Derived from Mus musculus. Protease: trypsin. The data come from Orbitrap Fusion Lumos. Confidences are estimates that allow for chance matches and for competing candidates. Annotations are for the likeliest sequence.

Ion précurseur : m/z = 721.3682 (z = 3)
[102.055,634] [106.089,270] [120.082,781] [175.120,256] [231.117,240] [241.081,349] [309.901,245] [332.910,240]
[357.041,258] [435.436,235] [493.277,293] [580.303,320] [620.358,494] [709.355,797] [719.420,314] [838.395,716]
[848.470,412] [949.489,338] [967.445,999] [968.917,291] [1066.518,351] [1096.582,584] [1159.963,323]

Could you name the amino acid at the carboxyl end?
R = arginine.

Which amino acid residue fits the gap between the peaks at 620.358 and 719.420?
Here the gap is 99.062, a match for valine (V) with its residue mass of 99.068.

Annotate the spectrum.
* 175.120 = y1 +R
* 620.358 = y5
* 719.420 = y6 +V
* 848.470 = y7 +E
* 1096.582 = y9 +FT
* 493.277 = b2 +(tmtpro)-GM
* 580.303 = b3 +S
* 709.355 = b4 +E
* 838.395 = b5 +E
* 967.445 = b6 +E
* 1066.518 = b7 +V
* 102.055 = imm(E)
* 120.082 = imm(F)

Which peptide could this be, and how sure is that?
(tmtpro)-GMSEEEVFTEVANLFR
Confidence: 0.99
Could also be: nothing close